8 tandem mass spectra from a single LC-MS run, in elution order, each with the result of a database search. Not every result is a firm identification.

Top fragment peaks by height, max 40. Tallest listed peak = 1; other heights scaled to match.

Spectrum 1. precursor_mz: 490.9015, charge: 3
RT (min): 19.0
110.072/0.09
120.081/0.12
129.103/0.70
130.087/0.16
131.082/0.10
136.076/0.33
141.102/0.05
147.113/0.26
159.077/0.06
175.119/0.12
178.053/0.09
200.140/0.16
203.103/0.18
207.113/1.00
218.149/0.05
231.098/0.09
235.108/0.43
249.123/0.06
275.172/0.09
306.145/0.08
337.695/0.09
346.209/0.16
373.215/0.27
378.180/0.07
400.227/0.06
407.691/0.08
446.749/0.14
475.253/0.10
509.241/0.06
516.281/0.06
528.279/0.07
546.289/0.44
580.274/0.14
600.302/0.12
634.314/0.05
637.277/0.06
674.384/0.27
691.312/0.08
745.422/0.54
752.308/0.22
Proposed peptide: AEKEAAYQASM[+15.9949]QK
Estimated confidence: probable
Mods: oxidation on M11; Monoisotopic mass: 1469.6820 Da; Share of listed intensity explained: 27%; Taxon: Ectocarpus siliculosus
Peak labels: 129.103 y1-18, 130.087 y1-17, 136.076 immonium Y, 147.113 y1, 275.172 y2, 509.241 y4, 516.281 y5-64, 580.274 y5, 600.302 b6, 691.312 y6-17
Likely also present: SFAKAEAGAK, 2+, precursor 490.26. Ions: 218.149 y2, 235.108 b2, 306.145 b3, 346.209 y4, 475.253 y5, 546.289 y6, 674.384 y7, 745.422 y8

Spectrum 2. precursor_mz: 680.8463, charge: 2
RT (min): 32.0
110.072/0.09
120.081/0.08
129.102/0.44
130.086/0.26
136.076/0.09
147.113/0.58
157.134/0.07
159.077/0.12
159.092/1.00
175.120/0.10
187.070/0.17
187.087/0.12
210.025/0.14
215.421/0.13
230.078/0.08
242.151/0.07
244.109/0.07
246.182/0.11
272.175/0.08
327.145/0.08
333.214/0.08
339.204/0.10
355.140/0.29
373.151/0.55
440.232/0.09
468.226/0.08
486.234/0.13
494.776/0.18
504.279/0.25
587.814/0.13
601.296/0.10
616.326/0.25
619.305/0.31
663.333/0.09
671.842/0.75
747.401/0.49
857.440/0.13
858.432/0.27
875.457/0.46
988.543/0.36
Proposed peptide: EGWLQKDGNSVK
Estimated confidence: secure
Mods: none; Monoisotopic mass: 1359.6783 Da; Share of listed intensity explained: 84%; Taxon: Ectocarpus siliculosus
Peak labels: 129.102 y1-18, 130.086 y1-17, 147.113 y1, 159.077 a2, 159.092 immonium W, 187.070 b2, 242.151 LQ internal, 244.109 GW internal, 246.182 y2, 333.214 y3, 355.140 b3-18, 373.151 b3, 468.226 b4-18, 486.234 b4, 494.776 y9^2+, 504.279 y5, 587.814 y10^2+, 601.296 y6-18, 616.326 y11^2+, 619.305 y6, 671.842 p-18^2+, 747.401 y7, 858.432 y8-17, 875.457 y8, 988.543 y9

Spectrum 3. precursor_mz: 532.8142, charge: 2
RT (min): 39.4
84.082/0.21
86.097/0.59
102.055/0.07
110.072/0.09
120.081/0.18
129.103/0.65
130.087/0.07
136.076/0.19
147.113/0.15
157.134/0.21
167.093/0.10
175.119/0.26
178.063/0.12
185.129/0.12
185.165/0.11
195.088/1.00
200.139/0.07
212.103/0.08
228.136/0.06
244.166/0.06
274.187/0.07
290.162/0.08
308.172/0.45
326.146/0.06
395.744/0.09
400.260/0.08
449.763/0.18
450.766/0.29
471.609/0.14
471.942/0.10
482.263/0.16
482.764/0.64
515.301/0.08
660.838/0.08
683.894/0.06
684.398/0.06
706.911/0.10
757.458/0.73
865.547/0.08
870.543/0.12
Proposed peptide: GHLPLTSALR
Estimated confidence: probable
Mods: none; Monoisotopic mass: 1063.6138 Da; Share of listed intensity explained: 47%; Taxon: Ectocarpus siliculosus
Peak labels: 86.097 immonium L/I, 110.072 immonium H, 157.134 AL-28 internal, 167.093 a2, 175.119 y1, 185.129 AL internal, 195.088 b2, 290.162 b3-18, 308.172 b3, 757.458 y7, 870.543 y8

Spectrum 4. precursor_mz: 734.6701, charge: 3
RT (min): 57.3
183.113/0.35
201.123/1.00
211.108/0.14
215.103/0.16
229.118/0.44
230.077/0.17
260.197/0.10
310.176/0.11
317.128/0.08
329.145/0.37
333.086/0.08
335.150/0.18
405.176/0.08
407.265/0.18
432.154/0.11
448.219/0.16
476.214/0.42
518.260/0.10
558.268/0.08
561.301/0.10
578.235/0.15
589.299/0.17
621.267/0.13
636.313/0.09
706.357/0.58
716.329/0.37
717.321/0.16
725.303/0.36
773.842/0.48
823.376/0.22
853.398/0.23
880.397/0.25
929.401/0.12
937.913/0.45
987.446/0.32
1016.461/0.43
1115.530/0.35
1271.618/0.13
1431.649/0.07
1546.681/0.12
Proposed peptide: EVVDNVDC[+57.0215]GVVYKFNEC[+57.0215]R
Estimated confidence: secure
Mods: carbamidomethylation on C8 and carbamidomethylation on C17; Monoisotopic mass: 2200.9881 Da; Share of listed intensity explained: 74%; Taxon: Ectocarpus siliculosus
Peak labels: 201.123 a2, 211.108 b2-18, 215.103 VD internal, 229.118 b2, 230.077 DN internal, 310.176 b3-18, 317.128 C[+57.0215]GV internal, 329.145 VDN internal, 333.086 DC[+57.0215]G internal, 335.150 y2, 432.154 VDC[+57.0215]G internal, 558.268 y8^2+, 578.235 y4, 636.313 y10^2+, 716.329 y11^2+, 725.303 y5, 773.842 y12^2+, 823.376 y13^2+, 853.398 y6, 880.397 y14^2+, 929.401 y15-17^2+, 937.913 y15^2+, 987.446 y16^2+, 1016.461 y7, 1115.530 y8, 1271.618 y10, 1431.649 y11, 1546.681 y12

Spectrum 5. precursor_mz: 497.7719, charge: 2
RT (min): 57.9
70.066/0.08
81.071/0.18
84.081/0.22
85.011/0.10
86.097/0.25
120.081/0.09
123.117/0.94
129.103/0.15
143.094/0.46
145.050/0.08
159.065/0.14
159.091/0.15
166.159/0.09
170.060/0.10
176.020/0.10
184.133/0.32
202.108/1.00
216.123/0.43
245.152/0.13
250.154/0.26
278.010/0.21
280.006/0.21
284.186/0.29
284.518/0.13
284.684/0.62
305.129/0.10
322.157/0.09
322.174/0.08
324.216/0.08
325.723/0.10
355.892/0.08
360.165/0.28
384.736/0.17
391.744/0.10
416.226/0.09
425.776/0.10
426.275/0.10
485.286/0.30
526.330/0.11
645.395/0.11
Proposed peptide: WYLGIQSK
Estimated confidence: uncertain
Peak labels: 84.081 immonium K-17, 86.097 immonium L/I, 129.103 y1-18, 159.091 immonium W, 322.157 a2, 645.395 y6

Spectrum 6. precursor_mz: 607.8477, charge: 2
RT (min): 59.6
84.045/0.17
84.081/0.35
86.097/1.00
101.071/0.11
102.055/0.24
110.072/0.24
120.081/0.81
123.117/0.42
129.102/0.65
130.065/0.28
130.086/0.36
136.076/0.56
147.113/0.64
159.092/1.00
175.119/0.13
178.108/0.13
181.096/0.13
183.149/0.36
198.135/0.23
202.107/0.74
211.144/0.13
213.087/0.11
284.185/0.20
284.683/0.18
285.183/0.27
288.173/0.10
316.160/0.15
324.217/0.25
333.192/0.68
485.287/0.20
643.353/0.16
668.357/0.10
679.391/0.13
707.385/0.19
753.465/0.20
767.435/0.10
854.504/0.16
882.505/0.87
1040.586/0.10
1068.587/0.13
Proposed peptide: GVVRDILEWK
Estimated confidence: probable
Mods: none; Monoisotopic mass: 1213.6819 Da; Share of listed intensity explained: 51%; Taxon: Ectocarpus siliculosus
Peak labels: 84.045 immonium E-18, 84.081 immonium K-17, 86.097 immonium L/I, 102.055 immonium E, 129.102 a2, 130.086 y1-17, 147.113 y1, 159.092 immonium W, 333.192 y2, 753.465 b7, 854.504 a8, 882.505 b8, 1040.586 y8-18, 1068.587 b9

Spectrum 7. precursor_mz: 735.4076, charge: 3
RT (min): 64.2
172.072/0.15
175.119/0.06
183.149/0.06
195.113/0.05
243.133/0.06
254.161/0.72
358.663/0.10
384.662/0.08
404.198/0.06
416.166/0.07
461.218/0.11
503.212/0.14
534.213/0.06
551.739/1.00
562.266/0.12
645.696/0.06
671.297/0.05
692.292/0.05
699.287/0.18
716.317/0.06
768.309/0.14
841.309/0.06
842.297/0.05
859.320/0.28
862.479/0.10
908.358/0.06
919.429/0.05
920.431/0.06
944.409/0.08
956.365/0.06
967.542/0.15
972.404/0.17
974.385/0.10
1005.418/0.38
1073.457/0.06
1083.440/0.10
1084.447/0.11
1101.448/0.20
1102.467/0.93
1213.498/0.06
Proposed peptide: GNVPLTSNGATGAISFKRSITL
Estimated confidence: uncertain
Peak labels: 172.072 b2, 862.479 y17^2+, 967.542 y19^2+

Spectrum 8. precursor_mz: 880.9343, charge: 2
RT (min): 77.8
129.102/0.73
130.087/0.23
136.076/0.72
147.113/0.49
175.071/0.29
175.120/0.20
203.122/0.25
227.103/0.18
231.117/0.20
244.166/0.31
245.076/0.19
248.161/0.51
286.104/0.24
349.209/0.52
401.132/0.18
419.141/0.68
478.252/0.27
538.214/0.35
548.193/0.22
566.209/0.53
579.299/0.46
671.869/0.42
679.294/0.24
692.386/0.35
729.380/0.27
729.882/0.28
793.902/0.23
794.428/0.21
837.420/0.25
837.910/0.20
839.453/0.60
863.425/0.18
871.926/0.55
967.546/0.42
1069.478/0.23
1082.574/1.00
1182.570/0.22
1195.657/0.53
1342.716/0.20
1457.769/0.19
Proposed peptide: SSEDFIDKFLTETTK
Estimated confidence: secure
Mods: none; Monoisotopic mass: 1759.8516 Da; Share of listed intensity explained: 80%; Taxon: Ectocarpus siliculosus
Peak labels: 129.102 y1-18, 130.087 y1-17, 147.113 y1, 175.071 b2, 245.076 ED internal, 248.161 y2, 286.104 b3-18, 349.209 y3, 401.132 b4-18, 419.141 b4, 478.252 y4, 538.214 a5, 566.209 b5, 579.299 y5, 671.869 y11^2+, 679.294 b6, 692.386 y6, 729.380 y12^2+, 729.882 y12^2+ isotope, 793.902 y13^2+, 837.420 y14^2+, 839.453 y7, 871.926 p-18^2+, 967.546 y8, 1069.478 b9, 1082.574 y9, 1182.570 b10, 1195.657 y10, 1342.716 y11

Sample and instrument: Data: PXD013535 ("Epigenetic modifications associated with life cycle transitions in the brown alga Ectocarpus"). Sample organism: Ectocarpus siliculosus. Experimental condition: strain: Ec32; material: histones from isolated nuclei; extract: acid-extracted histones, SDS-PAGE gel band, protease digest. The digest was prepared with trypsin. Acquisition: HCD on Q Exactive HF-X.